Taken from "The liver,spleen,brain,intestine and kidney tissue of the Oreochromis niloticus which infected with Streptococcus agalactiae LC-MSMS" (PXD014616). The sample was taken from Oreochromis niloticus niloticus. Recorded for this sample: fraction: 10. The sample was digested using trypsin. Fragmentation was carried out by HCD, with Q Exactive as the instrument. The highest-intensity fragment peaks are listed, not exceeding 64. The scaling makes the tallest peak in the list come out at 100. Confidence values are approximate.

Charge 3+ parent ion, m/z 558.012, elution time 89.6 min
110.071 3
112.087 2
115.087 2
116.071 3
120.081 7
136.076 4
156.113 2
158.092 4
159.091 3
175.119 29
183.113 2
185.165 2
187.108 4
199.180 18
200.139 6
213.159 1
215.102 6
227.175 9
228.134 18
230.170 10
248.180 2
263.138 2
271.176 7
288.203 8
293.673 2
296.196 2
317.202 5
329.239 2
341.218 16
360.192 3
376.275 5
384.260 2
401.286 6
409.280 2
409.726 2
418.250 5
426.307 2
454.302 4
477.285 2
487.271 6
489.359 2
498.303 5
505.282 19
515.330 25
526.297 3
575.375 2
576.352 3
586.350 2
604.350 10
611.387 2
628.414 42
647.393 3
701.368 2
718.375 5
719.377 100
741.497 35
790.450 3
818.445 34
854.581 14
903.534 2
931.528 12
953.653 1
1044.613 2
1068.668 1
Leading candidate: (+229.16)-STSVDVLLINLIR, almost certain, 99%
Modified residues: a TMT 6/10/11-plex tag on the N-terminus; Molecular formula: C72[13C]4H135N18[15N]O22; Backbone bonds with an ion: 12 of 12; Measured neutral mass: 1671.014 Da; Stretches of unproven order: none
Fragment ions:
112.087,Imm-R-NH3
158.092,y1-NH3
175.119,y1
185.165,internal-VL-CO
187.108,internal-SV
199.180,internal-LL-CO
200.139,internal-IN-CO
213.159,internal-VL
215.102,internal-VD
227.175,internal-LL
228.134,internal-IN
230.170,intact tag
271.176,y2-NH3
288.203,y2
317.202,b1
341.218,internal-LIN
384.260,y3-NH3
401.286,y3
418.250,b2
454.302,internal-LLIN
477.285,a3
487.271,b3-H2O
498.303,y4-NH3
505.282,b3
515.330,y4
575.375,y10-H2O++
576.352,a4
604.350,b4
611.387,y5-NH3
628.414,y5
701.368,b5-H2O
719.377,b5
741.497,y6
790.450,a6
818.445,b6
854.581,y7
903.534,a7
931.528,b7
953.653,y8
1044.613,b8
1068.668,y9